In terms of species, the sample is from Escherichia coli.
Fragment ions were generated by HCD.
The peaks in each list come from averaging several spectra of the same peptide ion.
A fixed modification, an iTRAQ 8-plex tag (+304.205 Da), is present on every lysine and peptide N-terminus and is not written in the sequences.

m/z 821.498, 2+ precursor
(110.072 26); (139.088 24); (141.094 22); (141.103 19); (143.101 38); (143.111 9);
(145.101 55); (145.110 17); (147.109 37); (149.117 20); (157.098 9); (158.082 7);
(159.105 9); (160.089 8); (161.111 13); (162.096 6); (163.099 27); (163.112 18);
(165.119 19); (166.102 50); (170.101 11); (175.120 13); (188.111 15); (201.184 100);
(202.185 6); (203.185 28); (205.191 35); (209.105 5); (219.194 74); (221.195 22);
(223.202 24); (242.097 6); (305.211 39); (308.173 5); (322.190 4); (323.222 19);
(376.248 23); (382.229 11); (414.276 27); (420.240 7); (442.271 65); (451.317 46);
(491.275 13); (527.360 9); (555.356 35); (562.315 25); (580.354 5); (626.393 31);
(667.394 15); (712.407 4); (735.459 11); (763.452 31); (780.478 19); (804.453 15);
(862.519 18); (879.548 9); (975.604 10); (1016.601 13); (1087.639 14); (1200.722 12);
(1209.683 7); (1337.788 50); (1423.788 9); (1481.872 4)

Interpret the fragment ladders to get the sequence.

Since the precursor at m/z 821.498 has charge 2+, its neutral mass is 1640.981 Da.

Starting from water plus a proton (19.018), the y series reads from the C-terminus:
y1 451.317: +432.299 = K(+304.21)
y3 667.394: +216.077 = maybe C + L/I, or D + T, or E + S; order not shown
y4 780.478: +113.084 = L/I
y5 879.548: +99.070 = V
y6 1016.601: +137.053 = H
y7 1087.639: +71.038 = A
y8 1200.722: +113.083 = L/I
Mass difference, last y ion to MH+: 441.27 = H with the terminal +304.21

b series (read from the N-terminus; start 1.007, a proton):
b1 442.271: +441.264 = H with the terminal +304.21
b2 555.356: +113.085 = L/I
b3 626.393: +71.037 = A
b4 763.452: +137.059 = H
b5 862.519: +99.067 = V
b6 975.604: +113.085 = L/I
Beyond the last b ion, up to the whole peptide (MH+, less water): 648.37 = an unassigned stretch

Reading, N- to C-terminus: HLAHVL(216.077 Da)K (unresolved stretches are given as masses). L = Leu or Ile.

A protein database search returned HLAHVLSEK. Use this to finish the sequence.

SE accounts for the 216.077 gap (calc. 216.075).
Peptide mass: 1640.982 Da (calculated).

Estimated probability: 0.99
Marked peaks:
451.32	y1
667.39	y3
780.48	y4
879.55	y5
1016.60	y6
1087.64	y7
1200.72	y8
442.27	b1
555.36	b2
626.39	b3
763.45	b4
382.23	b4^2
862.52	b5
975.60	b6
414.28	a1
527.36	a2
735.46	a4
308.17	int(AHV)
322.19	int(LAH)
110.07	Imm-H
305.21	whole tag